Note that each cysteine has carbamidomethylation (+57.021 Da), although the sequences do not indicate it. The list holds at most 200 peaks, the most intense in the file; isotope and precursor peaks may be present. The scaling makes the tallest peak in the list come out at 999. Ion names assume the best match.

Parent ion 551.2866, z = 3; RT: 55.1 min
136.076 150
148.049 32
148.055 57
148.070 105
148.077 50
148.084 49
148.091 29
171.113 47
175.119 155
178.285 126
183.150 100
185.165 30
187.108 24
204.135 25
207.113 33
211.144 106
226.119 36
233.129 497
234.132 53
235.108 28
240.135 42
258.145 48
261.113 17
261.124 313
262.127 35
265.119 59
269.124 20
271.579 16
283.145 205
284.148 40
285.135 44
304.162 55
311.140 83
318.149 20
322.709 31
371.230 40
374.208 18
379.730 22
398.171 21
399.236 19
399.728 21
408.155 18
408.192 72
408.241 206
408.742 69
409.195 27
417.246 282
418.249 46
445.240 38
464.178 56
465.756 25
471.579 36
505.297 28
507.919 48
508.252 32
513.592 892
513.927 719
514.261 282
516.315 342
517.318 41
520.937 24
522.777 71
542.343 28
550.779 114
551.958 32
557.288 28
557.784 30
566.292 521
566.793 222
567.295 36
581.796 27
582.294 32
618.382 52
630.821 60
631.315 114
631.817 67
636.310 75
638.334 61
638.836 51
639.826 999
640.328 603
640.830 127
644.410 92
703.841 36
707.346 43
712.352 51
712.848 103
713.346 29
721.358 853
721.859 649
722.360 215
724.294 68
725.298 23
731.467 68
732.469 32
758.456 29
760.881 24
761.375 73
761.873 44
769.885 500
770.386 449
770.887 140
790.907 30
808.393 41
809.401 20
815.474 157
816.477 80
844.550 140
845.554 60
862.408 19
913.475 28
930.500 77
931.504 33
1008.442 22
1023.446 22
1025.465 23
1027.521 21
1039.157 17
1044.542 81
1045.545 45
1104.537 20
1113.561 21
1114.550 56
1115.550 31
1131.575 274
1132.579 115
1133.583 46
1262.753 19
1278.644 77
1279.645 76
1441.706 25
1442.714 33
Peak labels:
y(1) +R 175.119
y(2) +E 304.162
y(3) +L 417.246
y(4) +V 516.315
y(5) +K 644.410
y(5)^2 322.709
y(6) +N 758.456
y(6)^2 379.730
y(7) +G 815.474
y(7)^2 408.241
y(8) +D 930.500
y(8)^2 465.756
y(9) +N 1044.542
y(9)^2 522.777
y(10) +S 1131.575
y(10)^2 566.292
y(11) +F 1278.644
y(11)^2 639.826
y(12) +Y 1441.706
y(12)^2 721.358
y(13)^2 +P 769.885
y(13)^3 513.592
b(2) +IP 211.144
b(3) +Y 374.208
b(9) 1008.442
y(3)-H2O 399.236
y(7)-NH3^2 399.728
y(8)-NH3 913.475
y(9)-NH3 1027.521
y(10)-H2O 1113.561
y(10)-NH3 1114.550
y(10)-H2O^2 557.288
y(10)-NH3^2 557.784
y(11)-H2O^2 630.821
y(11)-NH3^2 631.315
y(12)-H2O^2 712.352
y(12)-NH3^2 712.848
y(13)-H2O^2 760.881
y(13)-NH3^2 761.375
a(2) 183.150
internal FS-CO 207.113
internal PY-CO 233.129
internal FS 235.108
internal PY 261.124
internal YF-CO 283.145
internal YF 311.140
internal YFS 398.171
internal PYF 408.192
internal FSND 464.178
internal PYFSND 724.294
imm(Y) 136.076
internal PY-CO 13C 234.132
internal PY 13C 262.127
internal YF-CO 13C 284.148
y(7)^2 13C 408.742
internal PYF 13C 409.195
y(3) 13C 418.249
y(13)^3 13C 513.927
y(13)^3 13C2 514.261
y(4) 13C 517.318
y(10)^2 13C 566.793
y(10)^2 13C2 567.295
y(11)-NH3^2 13C 631.817
y(11)^2 13C 640.328
y(11)^2 13C2 640.830
y(12)-NH3^2 13C 713.346
y(12)^2 13C 721.859
y(12)^2 13C2 722.360
internal PYFSND 13C 725.298
y(13)-NH3^2 13C 761.873
y(13)^2 13C 770.386
y(13)^2 13C2 770.887
y(7) 13C 816.477
y(8) 13C 931.504
y(9) 13C 1045.545
y(10)-NH3 13C 1115.550
y(10) 13C 1132.579
y(10) 13C2 1133.583
y(11) 13C 1279.645
y(12) 13C 1442.714
Match: IPYFSNDGNKVLER
Probability: 0.99
Could also be: none found
Modifications: none | Molecular formula: C74H114N20O23 | Monoisotopic mass: 1650.8366 Da | Share of listed intensity explained: 85% | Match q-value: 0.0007 | Order not fixed by the main ion series: none

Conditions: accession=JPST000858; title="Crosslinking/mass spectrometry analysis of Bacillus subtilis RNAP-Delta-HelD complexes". The proteins were cleaved with trypsin. Recorded on Orbitrap Fusion Lumos.